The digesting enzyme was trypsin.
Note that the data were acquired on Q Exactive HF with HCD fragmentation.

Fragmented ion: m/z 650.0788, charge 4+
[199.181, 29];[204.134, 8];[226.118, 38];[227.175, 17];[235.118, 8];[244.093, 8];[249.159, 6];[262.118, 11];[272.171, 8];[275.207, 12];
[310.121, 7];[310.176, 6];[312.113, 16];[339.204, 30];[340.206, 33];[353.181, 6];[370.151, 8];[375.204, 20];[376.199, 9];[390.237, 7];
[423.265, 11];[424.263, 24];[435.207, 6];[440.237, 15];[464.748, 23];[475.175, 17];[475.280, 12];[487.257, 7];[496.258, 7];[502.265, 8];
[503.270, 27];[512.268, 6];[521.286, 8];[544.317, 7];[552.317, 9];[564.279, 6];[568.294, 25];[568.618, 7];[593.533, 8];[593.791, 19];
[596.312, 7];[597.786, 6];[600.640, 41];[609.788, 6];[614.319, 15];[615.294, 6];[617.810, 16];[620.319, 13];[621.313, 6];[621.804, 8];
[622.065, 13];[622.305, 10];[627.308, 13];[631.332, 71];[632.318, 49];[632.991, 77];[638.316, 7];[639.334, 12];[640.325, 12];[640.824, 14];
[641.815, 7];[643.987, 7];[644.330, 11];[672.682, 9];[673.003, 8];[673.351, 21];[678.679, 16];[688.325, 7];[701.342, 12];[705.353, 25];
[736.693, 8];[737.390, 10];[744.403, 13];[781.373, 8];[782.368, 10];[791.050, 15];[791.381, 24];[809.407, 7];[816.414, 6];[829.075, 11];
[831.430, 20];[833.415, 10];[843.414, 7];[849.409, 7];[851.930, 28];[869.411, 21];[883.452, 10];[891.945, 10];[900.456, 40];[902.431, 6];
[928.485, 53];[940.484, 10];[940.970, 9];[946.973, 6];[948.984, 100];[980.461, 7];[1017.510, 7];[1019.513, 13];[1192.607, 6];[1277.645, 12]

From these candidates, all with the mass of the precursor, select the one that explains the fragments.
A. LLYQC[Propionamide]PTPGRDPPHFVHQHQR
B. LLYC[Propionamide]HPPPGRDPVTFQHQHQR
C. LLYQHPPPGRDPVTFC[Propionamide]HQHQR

B, which is LLYC[Propionamide]HPPPGRDPVTFQHQHQR. Counting the matched b and y ions gives 9 for A, 22 for B and 10 for C.

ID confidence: 0.99
Peak assignments:
mz,ion
948.984,y16^2
632.991,y16^3
600.640,y15^3
900.456,y15^2
199.181,a2
851.930,y14^2
705.353,y5
568.294,y4
791.381,y19^3 iso1
673.351,a5
475.175,int YC[Propionamide]H
227.175,b2
678.679,y17^3
791.050,y19^3
440.237,y3
620.319,int PPPGRD
639.334,y10^2
701.342,b5
1277.645,y10
833.415,y6
891.945,y15-NH3^2
621.804,y20^4
736.693,y18^3
593.533,y19^4
843.414,y14-NH3^2
688.325,y5-NH3
1017.510,y17^2
390.237,b3
809.407,b14^2
946.973,b16^2
353.181,y5^2
564.279,b4